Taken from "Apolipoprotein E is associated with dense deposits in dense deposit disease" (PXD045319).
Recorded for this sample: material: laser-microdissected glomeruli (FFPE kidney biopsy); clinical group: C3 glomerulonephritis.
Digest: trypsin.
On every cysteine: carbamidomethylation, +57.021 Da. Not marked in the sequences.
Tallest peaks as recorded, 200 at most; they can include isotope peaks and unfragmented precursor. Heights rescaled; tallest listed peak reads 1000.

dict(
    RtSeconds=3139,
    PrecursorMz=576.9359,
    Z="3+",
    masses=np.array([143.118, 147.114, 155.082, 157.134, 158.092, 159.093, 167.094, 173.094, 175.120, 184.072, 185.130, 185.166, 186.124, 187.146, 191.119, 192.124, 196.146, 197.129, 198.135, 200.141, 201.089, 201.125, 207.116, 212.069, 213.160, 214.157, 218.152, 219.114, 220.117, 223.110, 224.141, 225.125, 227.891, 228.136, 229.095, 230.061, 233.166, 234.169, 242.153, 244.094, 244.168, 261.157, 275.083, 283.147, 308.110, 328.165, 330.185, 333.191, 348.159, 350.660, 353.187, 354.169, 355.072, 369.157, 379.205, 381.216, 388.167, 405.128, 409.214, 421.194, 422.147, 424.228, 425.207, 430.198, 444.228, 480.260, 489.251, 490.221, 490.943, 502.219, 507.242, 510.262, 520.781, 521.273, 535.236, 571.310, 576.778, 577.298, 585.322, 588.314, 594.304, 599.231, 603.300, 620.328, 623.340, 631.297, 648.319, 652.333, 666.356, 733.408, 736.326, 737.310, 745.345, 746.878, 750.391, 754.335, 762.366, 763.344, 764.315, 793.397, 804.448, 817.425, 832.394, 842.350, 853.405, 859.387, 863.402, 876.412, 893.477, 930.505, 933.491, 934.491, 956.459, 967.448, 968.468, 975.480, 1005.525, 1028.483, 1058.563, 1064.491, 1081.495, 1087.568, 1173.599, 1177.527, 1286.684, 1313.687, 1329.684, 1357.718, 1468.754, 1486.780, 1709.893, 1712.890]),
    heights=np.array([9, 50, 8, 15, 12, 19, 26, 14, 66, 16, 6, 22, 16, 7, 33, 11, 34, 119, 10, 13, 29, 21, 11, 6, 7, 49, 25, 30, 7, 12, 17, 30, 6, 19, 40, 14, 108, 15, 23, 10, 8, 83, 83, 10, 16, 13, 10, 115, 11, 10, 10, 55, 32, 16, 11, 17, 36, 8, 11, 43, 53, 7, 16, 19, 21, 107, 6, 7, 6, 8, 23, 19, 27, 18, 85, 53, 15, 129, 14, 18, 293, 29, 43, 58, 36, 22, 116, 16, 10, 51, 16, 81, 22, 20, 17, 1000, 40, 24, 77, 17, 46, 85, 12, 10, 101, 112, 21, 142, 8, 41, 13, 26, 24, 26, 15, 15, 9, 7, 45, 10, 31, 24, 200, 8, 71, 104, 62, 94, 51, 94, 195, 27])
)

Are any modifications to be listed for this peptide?
No modification to report.

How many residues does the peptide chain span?
14 residues long.

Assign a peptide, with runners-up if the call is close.
LFCNINNVCNFASR
Confidence: 99%

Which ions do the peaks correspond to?
754.335 (y6); 594.304 (y5); 876.412 (b7); 648.319 (b5); 333.191 (y3); 859.387 (b7-17); 233.166 (a2); 480.260 (y4); 853.405 (y7); 535.236 (b4); 275.083 (internal CN); 737.310 (y6-17); 175.120 (y1); 620.328 (a5); 421.194 (b3); 762.366 (b6); 229.095 (internal NN); 388.167 (internal CNI); 191.119 (internal FA-28); 1081.495 (y9); 219.114 (internal FA); 967.448 (y8); 507.242 (a4); 745.345 (b6-17); 631.297 (b5-17); 228.136 (internal NI); 736.326 (y6-18); 369.157 (y6-17^2+); 308.110 (internal FC); 975.480 (b8); 234.169 (a2 isotope); 200.141 (internal NI-28); 328.165 (internal NNV); 158.092 (y1-17); 192.124 (internal FA-28 isotope); 220.117 (internal FA isotope); 490.221 (y12^3+)